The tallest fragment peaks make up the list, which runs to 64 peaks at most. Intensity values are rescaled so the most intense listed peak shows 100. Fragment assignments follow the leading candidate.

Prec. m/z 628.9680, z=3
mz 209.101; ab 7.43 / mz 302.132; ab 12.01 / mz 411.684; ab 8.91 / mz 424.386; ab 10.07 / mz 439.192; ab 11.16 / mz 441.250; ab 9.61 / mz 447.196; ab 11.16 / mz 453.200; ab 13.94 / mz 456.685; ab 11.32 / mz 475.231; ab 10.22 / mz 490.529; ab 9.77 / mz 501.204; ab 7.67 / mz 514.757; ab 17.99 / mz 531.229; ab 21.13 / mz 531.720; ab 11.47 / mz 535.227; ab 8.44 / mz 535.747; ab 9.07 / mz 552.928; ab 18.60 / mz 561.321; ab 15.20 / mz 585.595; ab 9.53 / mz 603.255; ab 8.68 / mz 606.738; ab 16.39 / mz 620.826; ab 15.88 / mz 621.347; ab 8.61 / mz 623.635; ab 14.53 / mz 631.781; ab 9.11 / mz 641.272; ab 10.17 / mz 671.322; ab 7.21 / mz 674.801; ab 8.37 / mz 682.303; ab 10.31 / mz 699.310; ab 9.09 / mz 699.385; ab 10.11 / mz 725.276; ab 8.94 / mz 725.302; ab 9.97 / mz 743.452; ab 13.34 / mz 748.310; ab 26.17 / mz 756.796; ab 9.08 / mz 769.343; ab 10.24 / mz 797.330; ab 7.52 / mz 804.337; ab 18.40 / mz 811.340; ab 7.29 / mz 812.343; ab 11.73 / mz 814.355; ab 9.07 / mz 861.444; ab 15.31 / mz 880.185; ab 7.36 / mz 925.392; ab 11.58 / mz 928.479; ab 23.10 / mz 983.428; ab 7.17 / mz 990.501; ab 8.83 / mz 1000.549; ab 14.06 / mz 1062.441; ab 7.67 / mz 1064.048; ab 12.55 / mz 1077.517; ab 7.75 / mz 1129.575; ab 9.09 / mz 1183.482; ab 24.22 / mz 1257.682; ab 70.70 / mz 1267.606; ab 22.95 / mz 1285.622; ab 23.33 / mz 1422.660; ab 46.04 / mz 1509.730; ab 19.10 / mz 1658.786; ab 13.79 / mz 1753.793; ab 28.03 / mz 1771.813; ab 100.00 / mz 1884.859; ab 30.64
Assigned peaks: 561.321 (y5), 861.444 (y7 +YH), 990.501 (y8 +E), 1285.622 (y11 +GTH), 1422.660 (y12 +H), 1509.730 (y13 +S), 1771.813 (y15 +N[+0.9840]F), 1267.606 (y11-H2O), 1753.793 (y15-H2O), 804.337 (b14-H2O 2+), 439.192 (int(HAET))
Ranked matches: {"LN[+0.9840]FSHGTHEYHAETIK": "leaning"}
Observed mass: 1883.882 Da

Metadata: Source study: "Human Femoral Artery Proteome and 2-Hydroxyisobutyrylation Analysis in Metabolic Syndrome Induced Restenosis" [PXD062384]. The biological source of the sample is Homo sapiens. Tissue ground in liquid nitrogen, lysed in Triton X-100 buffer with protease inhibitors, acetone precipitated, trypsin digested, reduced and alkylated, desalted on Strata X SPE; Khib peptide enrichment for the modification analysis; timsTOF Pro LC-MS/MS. The protease here was trypsin. MS used: timsTOF Pro. Note that fragments of known charge are reported as if singly charged.